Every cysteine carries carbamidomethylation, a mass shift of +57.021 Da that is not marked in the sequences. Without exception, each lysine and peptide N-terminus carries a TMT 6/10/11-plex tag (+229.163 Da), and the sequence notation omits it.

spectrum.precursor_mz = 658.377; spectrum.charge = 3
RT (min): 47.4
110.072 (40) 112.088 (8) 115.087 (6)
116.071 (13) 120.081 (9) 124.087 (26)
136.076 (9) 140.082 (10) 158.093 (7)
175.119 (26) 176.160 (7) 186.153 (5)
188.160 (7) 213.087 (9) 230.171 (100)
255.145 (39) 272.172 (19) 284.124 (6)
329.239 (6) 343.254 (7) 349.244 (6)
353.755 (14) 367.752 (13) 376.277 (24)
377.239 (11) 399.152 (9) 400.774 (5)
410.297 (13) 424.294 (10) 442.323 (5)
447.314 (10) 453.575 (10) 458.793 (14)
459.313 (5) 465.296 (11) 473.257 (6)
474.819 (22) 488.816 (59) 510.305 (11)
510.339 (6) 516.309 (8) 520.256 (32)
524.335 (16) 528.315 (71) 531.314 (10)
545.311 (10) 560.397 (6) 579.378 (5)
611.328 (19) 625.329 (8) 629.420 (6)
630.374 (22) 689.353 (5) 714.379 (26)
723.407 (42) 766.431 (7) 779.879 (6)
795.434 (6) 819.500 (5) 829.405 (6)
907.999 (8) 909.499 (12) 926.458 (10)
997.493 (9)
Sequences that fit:
* FKLEAPDADE[Methyl]LPR | 90%
Modified residues: methylation on E10 | Elemental formula: C84[13C]8H147N19[15N]2O26 | Calculated monoisotopic mass: 1972.1035 Da | Explained intensity: 56% | Taxon: Mus musculus
Peak identities: 112.088 is imm R-NH3, 120.081 is imm F, 158.093 is y1-NH3, 175.119 is y1, 213.087 is internal PD, 230.171 is cleaved tag, 255.145 is y2-NH3, 272.172 is y2, 284.124 is internal APD, 349.244 is a1, 367.752 is b2(2+), 377.239 is b1, 399.152 is internal PDAD, 424.294 is b3(2+), 488.816 is b4(2+), 510.305 is y4-H2O, 524.335 is b5(2+), 528.315 is y4, 625.329 is y5-H2O, 630.374 is b7(2+), 714.379 is y6, 723.407 is b9(2+), 829.405 is y7, 926.458 is y8, 997.493 is y9

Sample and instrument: Sample species: Mus musculus. Sample details: strain: C57BL/6 background; material: tibialis anterior muscle; health: mixed: healthy and Duchenne muscular dystrophy models; time: 80 weeks of age; multiplexed genotypes: wild type, mdx, mdx52 (3 mice each); fraction: IEF fraction 56. Cleaved with trypsin. Spectra from Q Exactive, fragmentation method HCD.